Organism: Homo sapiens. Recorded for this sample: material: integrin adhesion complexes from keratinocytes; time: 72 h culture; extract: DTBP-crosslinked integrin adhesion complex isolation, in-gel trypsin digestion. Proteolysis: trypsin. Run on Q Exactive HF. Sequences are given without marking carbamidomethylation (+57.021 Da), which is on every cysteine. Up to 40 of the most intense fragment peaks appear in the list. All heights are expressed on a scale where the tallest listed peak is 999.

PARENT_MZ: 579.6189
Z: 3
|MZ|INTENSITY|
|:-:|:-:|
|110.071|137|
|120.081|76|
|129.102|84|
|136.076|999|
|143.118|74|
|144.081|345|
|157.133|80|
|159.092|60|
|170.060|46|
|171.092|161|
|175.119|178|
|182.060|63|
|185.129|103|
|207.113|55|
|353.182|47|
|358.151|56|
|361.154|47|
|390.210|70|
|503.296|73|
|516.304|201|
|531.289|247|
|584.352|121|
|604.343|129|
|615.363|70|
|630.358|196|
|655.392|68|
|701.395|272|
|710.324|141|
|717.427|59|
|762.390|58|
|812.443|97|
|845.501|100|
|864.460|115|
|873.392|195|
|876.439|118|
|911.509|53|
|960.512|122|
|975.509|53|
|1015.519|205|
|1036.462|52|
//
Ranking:
  GYHPPSAYYAVS[Formyl]QLR (85%)
PTMs: formylation on S12
Molecular formula: C80H113N21O23
Intensity explained: 49%
Protein: Laminin subunit beta-3 (LAMB3, Q13751)
Position in protein: 231-245
Measured neutral mass: 1735.835 Da
Residues whose order the peaks leave open: G1-H3, P4-A7, S12-L14
Explained peaks:
H immonium 110.071
Y immonium 136.076
y1 175.119
int. PPSA 353.182
b3 358.151
y4 531.289
y5 630.358
y6 701.395
b7 710.324
y7 864.460
b8 873.392
b9 1036.462